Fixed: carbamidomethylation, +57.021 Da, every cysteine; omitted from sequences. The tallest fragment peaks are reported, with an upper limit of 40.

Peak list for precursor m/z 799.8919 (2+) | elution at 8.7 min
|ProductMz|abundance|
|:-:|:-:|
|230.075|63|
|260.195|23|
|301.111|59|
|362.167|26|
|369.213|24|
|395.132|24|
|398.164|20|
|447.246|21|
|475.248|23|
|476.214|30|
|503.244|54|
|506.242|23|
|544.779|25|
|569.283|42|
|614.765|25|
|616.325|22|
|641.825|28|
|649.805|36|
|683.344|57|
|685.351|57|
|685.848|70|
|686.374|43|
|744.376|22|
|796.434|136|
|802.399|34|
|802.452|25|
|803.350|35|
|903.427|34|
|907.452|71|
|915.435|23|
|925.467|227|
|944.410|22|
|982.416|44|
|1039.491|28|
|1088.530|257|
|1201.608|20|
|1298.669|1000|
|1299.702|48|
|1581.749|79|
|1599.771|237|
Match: NDAPLYEINGDHLK
Confidence: confident, 99%
PTMs: none; Monoisotopic mass: 1597.7736 Da; Bonds covered: 8 of 13; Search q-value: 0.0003; Protein: Glypican-4 (Gpc4, P51655); Neutral mass: 1597.769 Da; Order taken from the database: N1-D2, N9-H12, L13-K14
Peak labels: 230.08 b2+ | 260.20 y2+ | 301.11 b3+ | 398.16 b4+ | 503.24 internal-PLYE | 616.33 internal-PLYEI | 683.34 y6+ | 685.35 y12++ | 685.85 y12++ M+1 | 796.43 y7+ | 803.35 b7+ | 907.45 y8-H2O+ | 925.47 y8+ | 1088.53 y9+ | 1201.61 y10+ | 1298.67 y11+

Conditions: The sample was sourced from Mus musculus. Proteins were digested with trypsin. The instrument was timsTOF Pro.